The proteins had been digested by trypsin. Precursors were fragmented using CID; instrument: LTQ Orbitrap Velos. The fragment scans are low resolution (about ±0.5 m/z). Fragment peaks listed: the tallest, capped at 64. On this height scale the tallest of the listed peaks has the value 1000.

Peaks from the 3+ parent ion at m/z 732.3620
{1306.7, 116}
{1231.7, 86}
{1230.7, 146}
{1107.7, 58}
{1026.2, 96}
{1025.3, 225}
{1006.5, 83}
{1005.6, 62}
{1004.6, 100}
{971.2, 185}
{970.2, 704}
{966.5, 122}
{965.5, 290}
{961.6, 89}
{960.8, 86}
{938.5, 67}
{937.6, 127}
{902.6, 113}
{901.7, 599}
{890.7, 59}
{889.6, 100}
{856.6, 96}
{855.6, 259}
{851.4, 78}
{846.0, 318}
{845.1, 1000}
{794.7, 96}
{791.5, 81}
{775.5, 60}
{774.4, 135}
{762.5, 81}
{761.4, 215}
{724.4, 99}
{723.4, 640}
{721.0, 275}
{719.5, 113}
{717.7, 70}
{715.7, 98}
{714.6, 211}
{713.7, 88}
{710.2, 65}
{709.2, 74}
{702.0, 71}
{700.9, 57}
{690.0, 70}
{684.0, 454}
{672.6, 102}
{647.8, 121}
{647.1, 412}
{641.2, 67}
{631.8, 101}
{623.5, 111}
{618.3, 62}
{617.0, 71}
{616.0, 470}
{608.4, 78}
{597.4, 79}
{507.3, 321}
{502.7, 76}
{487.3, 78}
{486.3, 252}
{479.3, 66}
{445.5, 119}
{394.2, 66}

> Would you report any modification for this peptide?
No modifications to list.

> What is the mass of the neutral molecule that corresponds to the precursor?
2194.064 Da, i.e. (m/z − 1.00728) × 3.

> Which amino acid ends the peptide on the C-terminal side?
Residue: lysine (K).

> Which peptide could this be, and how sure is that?
GAQHITDQNPEDKFQPLEK (confidence 0.99)

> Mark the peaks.
394.2 b_4 | 445.5 y_7(2+) | 479.3 a_5 | 486.3 y_4 | 487.3 y_4 13C | 507.3 b_5 | 597.4 y_5-17 | 608.4 b_6 | 616.0 y_10(2+) | 647.1 y_16(3+) | 684.0 b_18(3+) | 713.7 y_18(3+) | 717.7 b_13(2+) | 723.4 b_7 | 724.4 b_7 13C | 761.4 y_6 | 762.5 y_6 13C | 791.5 b_14(2+) | 794.7 y_13(2+) | 845.1 y_14(2+) | 851.4 b_8 | 855.6 b_15(2+) | 889.6 y_7 | 890.7 y_7 13C | 901.7 y_15(2+) | 960.8 b_17(2+) | 965.5 b_9 | 966.5 b_9 13C | 970.2 y_16(2+) | 1004.6 y_8 | 1005.6 y_8 13C | 1025.3 b_18(2+) or y_17-18(2+) | 1230.7 y_10 | 1231.7 y_10 13C | 1306.7 b_12

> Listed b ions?
b4, b5, b6, b7, b8, b9, b12, b13, b14, b15, b17 and b18.